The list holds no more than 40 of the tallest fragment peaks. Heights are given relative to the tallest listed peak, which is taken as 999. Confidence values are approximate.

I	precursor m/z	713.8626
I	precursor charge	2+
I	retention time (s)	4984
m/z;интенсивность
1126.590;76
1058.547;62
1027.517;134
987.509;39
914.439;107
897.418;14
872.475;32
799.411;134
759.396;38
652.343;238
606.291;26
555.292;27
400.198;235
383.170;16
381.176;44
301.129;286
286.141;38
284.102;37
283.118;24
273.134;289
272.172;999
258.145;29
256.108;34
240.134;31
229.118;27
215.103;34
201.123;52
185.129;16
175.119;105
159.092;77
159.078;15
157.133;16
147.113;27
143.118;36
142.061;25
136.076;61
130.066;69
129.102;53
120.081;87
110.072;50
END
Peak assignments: 175.12 is y1, 272.17 is y2, 555.29 is y5, 652.34 is y6, 799.41 is y7, 914.44 is y8, 1027.52 is y9, 1126.59 is y10, 301.13 is b2, 400.20 is b3, 897.42 is y8-NH3, 283.12 is b2-H2O, 284.10 is b2-NH3, 383.17 is b3-NH3, 273.13 is a2, 201.12 is internal LD-CO, 229.12 is internal LD, 381.18 is internal PPAD, 120.08 is imm(F), 159.09 is imm(W)
Suggested sequence: NWVLDFPPADPR
Conf.: 90%
Also possible: -
Modifications: none | Chemical formula: C67H95N17O18 | Theoretical neutral mass: 1425.7041 Da | Explained intensity: 80% | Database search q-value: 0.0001 | Protein's organism: Paracoccus denitrificans | Residues whose order the peaks leave open: N1-W2, P8-D10

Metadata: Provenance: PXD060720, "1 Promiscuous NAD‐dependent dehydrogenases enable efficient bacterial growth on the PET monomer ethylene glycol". The biological source of the sample is Paracoccus denitrificans SD1. Experimental condition: material: cells. The protein sample was treated with trypsin for digestion. Mass spectrometer: Orbitrap Exploris 480. Fragmentation method: HCD.